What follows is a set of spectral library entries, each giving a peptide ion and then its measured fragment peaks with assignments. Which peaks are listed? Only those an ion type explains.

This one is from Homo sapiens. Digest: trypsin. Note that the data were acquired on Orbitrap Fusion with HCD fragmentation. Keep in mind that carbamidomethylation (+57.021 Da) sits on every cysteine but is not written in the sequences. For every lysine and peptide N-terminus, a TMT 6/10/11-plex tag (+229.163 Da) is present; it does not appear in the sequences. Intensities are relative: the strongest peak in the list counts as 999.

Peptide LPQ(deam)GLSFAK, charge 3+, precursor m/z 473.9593
* 120.081 = 565 "F immonium"
* 183.113 = 17 "int(LS-H2O)"
* 191.118 = 49 "int(FA-CO)"
* 201.123 = 14 "int(LS)"
* 207.113 = 237 "int(SF-CO)"
* 219.113 = 14 "int(FA)"
* 227.103 = 11 "int(PQ(deam))"
* 230.170 = 199 "intact tag"
* 235.108 = 75 "int(SF)"
* 284.125 = 34 "int(PQ(deam)G)"
* 297.695 = 13 "y3++"
* 315.259 = 79 "a1"
* 343.254 = 397 "b1"
* 376.276 = 571 "y1"
* 440.307 = 13 "b2"
* 447.313 = 999 "y2"
* 484.239 = 15 "int(PQ(deam)GLS)"
* 541.353 = 33 "a3"
* 569.349 = 185 "b3"
* 594.382 = 314 "y3"
* 598.378 = 26 "a4"
* 608.361 = 39 "b4-H2O"
* 626.371 = 783 "b4"
* 663.399 = 29 "y4-H2O"
* 681.414 = 270 "y4"
* 711.462 = 158 "a5"
* 739.456 = 238 "b5"
* 798.493 = 42 "a6"
* 808.478 = 250 "b6-H2O"
* 826.488 = 175 "b6"
ID confidence: 99%

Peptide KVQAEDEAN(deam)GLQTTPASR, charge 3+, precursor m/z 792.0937
* 175.119 = 186 "y1"
* 230.170 = 212 "intact tag"
* 294.217 = 113 "b1++"
* 343.752 = 59 "b2++"
* 407.781 = 275 "b3++"
* 413.214 = 144 "y4-NH3"
* 430.241 = 297 "y4"
* 443.301 = 91 "b4++"
* 507.821 = 189 "b5++"
* 531.290 = 130 "y5"
* 565.335 = 778 "b6++"
* 587.428 = 95 "b1"
* 629.855 = 525 "b7++"
* 632.336 = 287 "y6"
* 665.373 = 398 "b8++"
* 713.883 = 50 "b9-H2O++"
* 722.888 = 999 "b9++"
* 751.398 = 278 "b10++"
* 760.393 = 204 "y7"
* 786.093 = 216 "precursor-H2O+++"
* 786.423 = 530 "precursor-NH3+++"
* 807.941 = 209 "b11++"
* 871.968 = 165 "b12++"
* 922.489 = 62 "b13++"
* 930.501 = 969 "y9"
* 964.013 = 60 "b14-H2O++"
* 1027.525 = 57 "y10-H2O"
* 1045.533 = 498 "y10"
* 1116.566 = 310 "y11"
* 1129.659 = 100 "b6"
* 1227.594 = 53 "y12-H2O"
* 1245.606 = 269 "y12"
* 1258.703 = 78 "b7"
* 1329.741 = 104 "b8"
* 1360.625 = 141 "y13"
* 1489.678 = 69 "y14"
* 1490.676 = 109 "y14 13C"
* 1560.720 = 95 "y15"
* 1787.840 = 65 "y17"
ID confidence: 99%

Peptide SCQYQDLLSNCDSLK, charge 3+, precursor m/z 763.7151
* 101.071 = 35 "Q immonium"
* 133.043 = 51 "C(cam) immonium"
* 136.076 = 145 "Y immonium"
* 201.123 = 44 "int(LS)"
* 202.082 = 39 "int(SN)"
* 229.118 = 28 "int(DL)"
* 230.170 = 233 "intact tag"
* 244.093 = 100 "int(QD)"
* 275.080 = 32 "int(NC)"
* 276.064 = 23 "int(CD)"
* 292.129 = 26 "int(QY)"
* 362.113 = 39 "int(SNC)"
* 376.276 = 491 "y1"
* 407.155 = 84 "int(YQD)"
* 426.229 = 27 "y5++"
* 477.140 = 27 "int(SNCD)"
* 477.234 = 62 "b2"
* 489.360 = 165 "y2"
* 576.392 = 371 "y3"
* 577.297 = 37 "a3"
* 605.292 = 389 "b3"
* 673.407 = 26 "y4-H2O"
* 691.420 = 310 "y4"
* 740.360 = 47 "a4"
* 768.355 = 321 "b4"
* 833.437 = 26 "y5-H2O"
* 834.427 = 23 "y5-NH3"
* 851.450 = 202 "y5"
* 868.419 = 31 "a5"
* 896.417 = 128 "b5"
* 948.468 = 60 "y6-NH3"
* 965.492 = 217 "y6"
* 994.414 = 32 "b6-NH3"
* 1011.441 = 999 "b6"
* 1034.512 = 41 "y7-H2O"
* 1035.500 = 159 "y7-NH3"
* 1052.526 = 381 "y7"
* 1096.535 = 43 "a7"
* 1107.500 = 27 "b7-NH3"
* 1124.525 = 412 "b7"
* 1148.588 = 41 "y8-NH3"
* 1165.607 = 93 "y8"
* 1209.608 = 29 "a8"
* 1237.609 = 177 "b8"
* 1324.643 = 33 "b9"
* 1438.688 = 24 "b10"
ID confidence: 99%

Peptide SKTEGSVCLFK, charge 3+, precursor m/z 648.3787
* 120.081 = 101 "F immonium"
* 133.043 = 50 "C(cam) immonium"
* 230.170 = 772 "intact tag"
* 337.732 = 64 "b2++"
* 376.276 = 734 "y1"
* 452.779 = 386 "b4++"
* 481.290 = 186 "b5++"
* 515.798 = 72 "b6-H2O++"
* 523.344 = 869 "y2"
* 524.806 = 707 "b6++"
* 574.340 = 536 "b7++"
* 636.429 = 487 "y3"
* 642.376 = 277 "precursor-H2O+++"
* 654.355 = 999 "b8++"
* 710.898 = 475 "b9++"
* 784.432 = 239 "b10++"
* 796.460 = 768 "y4"
* 813.965 = 86 "y10++"
* 961.565 = 70 "b5"
* 982.561 = 106 "y6"
* 1020.607 = 60 "a6"
* 1039.581 = 225 "y7"
* 1048.606 = 200 "b6"
* 1119.676 = 50 "a7"
* 1147.672 = 133 "b7"
* 1168.620 = 69 "y8"
* 1269.666 = 77 "y9"
* 1307.694 = 66 "b8"
ID confidence: 99%

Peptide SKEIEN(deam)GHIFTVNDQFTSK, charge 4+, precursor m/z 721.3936
* 101.071 = 29 "Q immonium"
* 110.071 = 151 "H immonium"
* 120.081 = 117 "F immonium"
* 173.129 = 21 "int(TV-CO)"
* 201.123 = 24 "int(TV)"
* 221.128 = 23 "int(FT-CO)"
* 230.077 = 33 "int(ND)"
* 230.170 = 131 "intact tag"
* 231.113 = 28 "int(FT-H2O)"
* 244.093 = 34 "int(DQ)"
* 249.123 = 36 "int(FT)"
* 358.136 = 40 "int(NDQ)"
* 376.276 = 207 "y1"
* 402.255 = 35 "b3++"
* 411.240 = 28 "y5-H2O++"
* 452.251 = 464 "b8+++"
* 458.798 = 28 "b4++"
* 463.308 = 455 "y2"
* 489.946 = 165 "b9+++"
* 523.319 = 83 "b5++"
* 538.968 = 137 "b10+++"
* 546.346 = 26 "y3-H2O"
* 564.356 = 769 "y3"
* 572.651 = 112 "b11+++"
* 580.832 = 317 "b6++"
* 609.343 = 371 "b7++"
* 643.689 = 72 "b13+++"
* 668.868 = 35 "b8-H2O++"
* 677.873 = 999 "b8++"
* 682.031 = 250 "b14+++"
* 693.416 = 37 "y4-H2O"
* 711.425 = 483 "y4"
* 724.716 = 58 "b15+++"
* 734.415 = 282 "b9++"
* 807.950 = 151 "b10++"
* 822.458 = 127 "y5-NH3"
* 839.485 = 102 "y5"
* 849.469 = 130 "b11-H2O++"
* 858.474 = 52 "b11++"
* 899.001 = 38 "b12-H2O++"
* 908.007 = 24 "b12++"
* 954.511 = 97 "y6"
* 965.027 = 23 "b13++"
* 1022.545 = 68 "b14++"
* 1045.631 = 27 "b5"
* 1051.531 = 38 "y7-NH3"
* 1068.554 = 145 "y7"
* 1160.659 = 42 "b6"
* 1167.622 = 28 "y8"
* 1217.684 = 24 "b7"
* 1268.671 = 28 "y9"
ID confidence: 99%